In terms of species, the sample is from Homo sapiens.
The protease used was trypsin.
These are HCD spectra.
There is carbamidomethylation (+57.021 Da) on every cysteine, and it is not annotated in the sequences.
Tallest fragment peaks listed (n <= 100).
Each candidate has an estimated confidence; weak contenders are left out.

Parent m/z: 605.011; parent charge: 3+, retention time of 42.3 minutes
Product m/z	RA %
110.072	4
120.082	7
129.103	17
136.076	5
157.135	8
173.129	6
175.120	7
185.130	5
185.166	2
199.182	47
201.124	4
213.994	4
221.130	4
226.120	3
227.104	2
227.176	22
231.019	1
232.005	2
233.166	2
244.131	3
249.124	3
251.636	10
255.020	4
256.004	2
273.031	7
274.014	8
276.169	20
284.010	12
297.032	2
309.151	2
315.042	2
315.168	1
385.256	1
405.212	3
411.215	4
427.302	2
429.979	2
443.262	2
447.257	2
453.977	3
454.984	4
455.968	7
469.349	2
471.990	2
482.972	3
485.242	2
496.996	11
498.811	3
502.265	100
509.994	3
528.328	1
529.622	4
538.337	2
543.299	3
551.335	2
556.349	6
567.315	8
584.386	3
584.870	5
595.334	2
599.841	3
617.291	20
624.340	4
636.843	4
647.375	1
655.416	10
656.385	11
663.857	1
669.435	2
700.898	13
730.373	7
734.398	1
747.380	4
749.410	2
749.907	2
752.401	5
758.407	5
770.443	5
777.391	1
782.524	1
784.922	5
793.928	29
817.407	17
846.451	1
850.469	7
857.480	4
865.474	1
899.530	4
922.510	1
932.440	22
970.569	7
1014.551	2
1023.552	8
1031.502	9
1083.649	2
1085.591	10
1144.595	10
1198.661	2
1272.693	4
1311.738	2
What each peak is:
y1 +R	175.120
y2 +T	276.169
y3 +E	405.212
y4 +P	502.265
y4^2	251.636
y5 +D	617.291
y5^2	309.151
y6 +L	730.373
y7 +S	817.407
y8 +D	932.440
y9 +V	1031.502
y10 +L	1144.595
y11 +K	1272.693
y11^2	636.843
y12^2 +K	700.898
y13^2 +D	758.407
y14^2 +A	793.928
y14^3	529.622
y15^2 +L	850.469
y15^3	567.315
b2 +LL	227.176
b6	669.435
b7 +L	782.524
b9^2 +VD	498.811
b10 +S	1083.649
b12^2 +LD	656.385
y4-NH3	485.242
y13-H2O^2	749.410
y13-NH3^2	749.907
y14-H2O^2	784.922
b12-H2O^2	647.375
a2	199.182
internal LA-CO	157.135
internal SL-CO	173.129
internal LA	185.130
internal SL	201.124
internal PE	227.104
internal DK	244.131
internal ADK	315.168
internal ADKK	443.262
internal KKLV	469.349
Sequences that fit:
  LLADKKLVDSLDPETR	very strong, 99%
Share of listed intensity explained: 65%
Organism: Homo sapiens